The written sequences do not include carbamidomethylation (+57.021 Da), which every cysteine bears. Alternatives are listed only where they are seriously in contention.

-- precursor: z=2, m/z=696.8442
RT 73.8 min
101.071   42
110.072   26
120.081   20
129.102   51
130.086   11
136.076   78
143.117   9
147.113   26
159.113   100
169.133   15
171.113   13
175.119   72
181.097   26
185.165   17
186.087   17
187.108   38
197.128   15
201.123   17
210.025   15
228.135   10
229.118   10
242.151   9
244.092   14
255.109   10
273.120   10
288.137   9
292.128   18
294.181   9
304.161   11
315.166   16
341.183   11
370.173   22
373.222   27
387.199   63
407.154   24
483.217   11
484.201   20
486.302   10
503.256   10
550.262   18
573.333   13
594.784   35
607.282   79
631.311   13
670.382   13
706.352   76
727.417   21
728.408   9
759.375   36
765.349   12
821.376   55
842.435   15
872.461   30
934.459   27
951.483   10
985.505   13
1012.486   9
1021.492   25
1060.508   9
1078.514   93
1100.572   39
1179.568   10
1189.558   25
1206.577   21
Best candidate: SVQGSLDVGYPDR
Match confidence: very high, 99%
Mods: none
Calculated mass: 1391.6681 Da
Error: +4.1 ppm
Intensity explained: 59%
Cleavages seen: 10 of 12
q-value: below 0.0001
Protein: Vitellogenin domain-containing protein (DPMN_085284, A0A9D3YGL5)
Assignments: {"175.119": "y1", "387.199": "y3", "550.262": "y4", "607.282": "y5", "706.352": "y6", "821.376": "y7", "934.459": "y8", "1021.492": "y9", "1078.514": "y10", "1206.577": "y11", "187.108": "b2", "315.166": "b3", "273.120": "y2-NH3", "370.173": "y3-NH3", "1060.508": "y10-H2O", "1189.558": "y11-NH3", "594.784": "y11-H2O²⁺", "159.113": "a2", "186.087": "int QG", "201.123": "int SL", "228.135": "int VQ", "229.118": "int LD", "101.071": "imm(Q)", "136.076": "imm(Y)"}

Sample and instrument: The specimen is from Dreissena rostriformis bugensis. Recorded for this sample: material: digestive gland. Enzyme: trypsin. Instrument | Q Exactive HF-X.